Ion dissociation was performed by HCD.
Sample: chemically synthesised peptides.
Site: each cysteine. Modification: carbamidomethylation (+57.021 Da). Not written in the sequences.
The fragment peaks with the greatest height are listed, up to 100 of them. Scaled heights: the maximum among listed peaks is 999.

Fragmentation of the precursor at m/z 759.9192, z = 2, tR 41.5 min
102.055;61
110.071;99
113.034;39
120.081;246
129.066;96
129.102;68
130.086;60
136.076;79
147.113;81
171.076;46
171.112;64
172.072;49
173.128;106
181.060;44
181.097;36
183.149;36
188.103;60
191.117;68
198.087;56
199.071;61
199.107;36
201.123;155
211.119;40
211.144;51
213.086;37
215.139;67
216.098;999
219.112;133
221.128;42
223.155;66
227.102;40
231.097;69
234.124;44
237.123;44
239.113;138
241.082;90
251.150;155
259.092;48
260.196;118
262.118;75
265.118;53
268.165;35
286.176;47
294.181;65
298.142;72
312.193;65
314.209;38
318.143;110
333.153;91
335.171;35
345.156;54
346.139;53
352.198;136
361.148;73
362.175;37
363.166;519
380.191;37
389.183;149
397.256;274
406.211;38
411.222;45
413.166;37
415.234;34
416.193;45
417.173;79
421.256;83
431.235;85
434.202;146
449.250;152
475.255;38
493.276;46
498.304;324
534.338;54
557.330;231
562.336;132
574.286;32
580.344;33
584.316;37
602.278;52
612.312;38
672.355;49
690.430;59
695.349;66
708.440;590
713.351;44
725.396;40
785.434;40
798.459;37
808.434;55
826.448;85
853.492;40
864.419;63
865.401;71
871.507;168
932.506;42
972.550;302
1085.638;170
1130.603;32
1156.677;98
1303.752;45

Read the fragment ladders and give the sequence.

A neutral mass of 1517.824 Da follows from the precursor at m/z 759.9192 with charge 2+.

y ions: C-terminus first, starting mass water plus a proton (19.018):
y1 147.113: +128.095 = K
y2 260.196: +113.083 = L/I
y3 397.256: +137.060 = H
y4 498.304: +101.048 = T
y6 708.440: +210.136 = a mass that would fit L/I + P
y7 871.507: +163.067 = Y
y8 972.550: +101.043 = T
y9 1085.638: +113.088 = L/I
y10 1156.677: +71.039 = A
y11 1303.752: +147.075 = F
Step from the final y ion to the whole peptide (MH+): 215.08 = a mass that would fit N + T, or Q + S

b ions, from the N-terminus, starting at a proton (1.007):
b2 216.098: +215.091 = a mass that would fit N + T, or Q + S
b3 363.166: +147.068 = F
b4 434.202: +71.036 = A

Reading, N- to C-terminus: <215.091>FALTY<210.136>THLK (unresolved stretches are given as masses). Each L may be isoleucine.

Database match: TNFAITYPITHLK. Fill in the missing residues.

215.091 = TN (calculated 215.091)
210.136 = PI (calculated 210.137)
Peptide mass: 1517.824 Da (calculated).

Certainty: confident
Peak annotations: 147.113: y1, 260.196: y2, 397.256: y3, 498.304: y4, 708.440: y6, 871.507: y7, 972.550: y8, 1085.638: y9, 1156.677: y10, 1303.752: y11, 216.098: b2, 363.166: b3, 434.202: b4, 129.102: y1-H2O, 130.086: y1-NH3, 690.430: y6-H2O, 853.492: y7-H2O, 198.087: b2-H2O, 199.071: b2-NH3, 345.156: b3-H2O, 346.139: b3-NH3, 416.193: b4-H2O, 417.173: b4-NH3, 188.103: a2, 335.171: a3, 406.211: a4, 183.149: internal PI-CO, 191.117: internal FA-CO, 211.119: internal TH-CO, 211.144: internal PI, 215.139: internal IT, 219.112: internal FA, 223.155: internal HL-CO, 234.124: internal NF-CO, 237.123: internal TY-CO, 239.113: internal TH, 251.150: internal HL, 262.118: internal NF, 265.118: internal TY, 268.165: internal AIT-H2O, 286.176: internal AIT, 294.181: internal PIT-H2O, 312.193: internal PIT, 333.153: internal NFA, 352.198: internal ITH, 449.250: internal PITH, 475.255: internal ITYP, 562.336: internal PITHL, 110.071: immonium H, 120.081: immonium F, 136.076: immonium Y